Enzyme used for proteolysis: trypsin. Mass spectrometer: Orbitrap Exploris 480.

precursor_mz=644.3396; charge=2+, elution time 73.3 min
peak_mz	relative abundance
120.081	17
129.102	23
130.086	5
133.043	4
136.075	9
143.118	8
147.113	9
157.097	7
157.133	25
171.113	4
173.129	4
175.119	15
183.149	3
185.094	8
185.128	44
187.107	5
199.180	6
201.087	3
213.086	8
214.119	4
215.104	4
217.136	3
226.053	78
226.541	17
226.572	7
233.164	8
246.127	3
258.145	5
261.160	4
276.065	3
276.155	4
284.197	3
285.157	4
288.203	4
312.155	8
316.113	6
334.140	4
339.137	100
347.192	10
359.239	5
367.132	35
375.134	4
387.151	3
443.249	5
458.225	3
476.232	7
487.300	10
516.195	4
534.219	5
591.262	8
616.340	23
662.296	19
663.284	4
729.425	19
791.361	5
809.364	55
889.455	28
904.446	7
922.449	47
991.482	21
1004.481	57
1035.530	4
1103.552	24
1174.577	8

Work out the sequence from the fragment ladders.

Neutral mass 1286.665 Da (precursor m/z 644.3396, 2+).

The y ions, taken from the C-terminus, build up from water plus a proton (19.018):
y1 175.119: +156.101 = R
y2 288.203: +113.084 = L/I
y3 359.239: +71.036 = A
y4 487.300: +128.061 = Q
y5 616.340: +129.040 = E
y6 729.425: +113.085 = L/I
y7 889.455: +160.030 = C(+57.02)
y8 1004.481: +115.026 = D
y9 1103.552: +99.071 = V
y10 1174.577: +71.025 = A
From the last y ion to the intact peptide (MH+): 113.09 = L/I

Starting from a proton (1.007), the b series reads from the N-terminus:
b2 185.128: +184.121 = maybe A + L/I; order not shown
b3 284.197: +99.069 = V

Answer: the peptide is LAVDC(cam)IEQALR, with calculated mass 1286.665 Da. The ladders do not distinguish L from I.

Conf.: near certain, 99%
Peak labels: {"immonium C(cam)": 133.04, "a2": 157.13, "y1": 175.12, "b2": 185.13, "b3": 284.20, "y2": 288.20, "y3": 359.24, "internal VDC(cam)": 375.13, "y4": 487.30, "y5": 616.34, "y6": 729.43, "y7": 889.46, "y8": 1004.48, "y9": 1103.55, "y10": 1174.58}